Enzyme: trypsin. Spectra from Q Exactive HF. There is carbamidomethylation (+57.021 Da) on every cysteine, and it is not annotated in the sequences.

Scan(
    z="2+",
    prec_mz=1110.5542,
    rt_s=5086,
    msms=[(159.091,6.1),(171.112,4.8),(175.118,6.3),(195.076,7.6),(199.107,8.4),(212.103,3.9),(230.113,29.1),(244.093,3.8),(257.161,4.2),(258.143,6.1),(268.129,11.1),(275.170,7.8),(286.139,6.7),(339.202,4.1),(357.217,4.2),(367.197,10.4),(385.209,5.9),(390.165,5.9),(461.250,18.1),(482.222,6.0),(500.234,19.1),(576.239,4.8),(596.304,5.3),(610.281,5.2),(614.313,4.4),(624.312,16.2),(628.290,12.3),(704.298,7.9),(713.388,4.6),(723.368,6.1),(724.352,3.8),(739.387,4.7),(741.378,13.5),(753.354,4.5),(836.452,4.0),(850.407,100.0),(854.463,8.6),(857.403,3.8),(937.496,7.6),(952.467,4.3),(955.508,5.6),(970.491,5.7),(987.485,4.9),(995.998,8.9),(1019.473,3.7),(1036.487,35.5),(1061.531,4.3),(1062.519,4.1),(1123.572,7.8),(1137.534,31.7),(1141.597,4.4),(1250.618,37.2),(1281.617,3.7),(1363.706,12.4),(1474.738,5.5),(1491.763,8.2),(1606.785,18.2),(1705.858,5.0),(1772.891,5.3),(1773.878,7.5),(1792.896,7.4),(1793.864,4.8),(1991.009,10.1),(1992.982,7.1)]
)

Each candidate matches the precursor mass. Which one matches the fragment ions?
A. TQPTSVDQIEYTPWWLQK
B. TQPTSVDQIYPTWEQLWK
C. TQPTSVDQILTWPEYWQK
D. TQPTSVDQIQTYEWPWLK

Candidate C: TQPTSVDQILTWPEYWQK. Matches (b and y ions) = 13 for A, 12 for B, 18 for C and 12 for D.

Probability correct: 99%
Assignments: 159.091 is imm(W); 171.112 is internal PT-CO; 199.107 is internal PT; 212.103 is b2-H2O; 230.113 is b2; 244.093 is internal DQ; 257.161 is y2-H2O; 258.143 is y2-NH3; 268.129 is internal PTS-H2O; 275.170 is y2; 286.139 is internal PTS; 385.209 is internal PTSV; 390.165 is internal PEY; 461.250 is y3; 500.234 is internal PTSVD; 596.304 is b6-H2O; 614.313 is b6; 624.312 is y4; 628.290 is internal PTSVDQ; 704.298 is internal PEYWQ; 753.354 is y5; 850.407 is y6; 857.403 is b8; 952.467 is b9-H2O; 970.491 is b9; 987.485 is y16-NH3(2+); 995.998 is y16(2+); 1036.487 is y7; 1137.534 is y8; 1250.618 is y9; 1363.706 is y10; 1474.738 is y11-NH3; 1491.763 is y11; 1606.785 is y12; 1705.858 is y13; 1792.896 is y14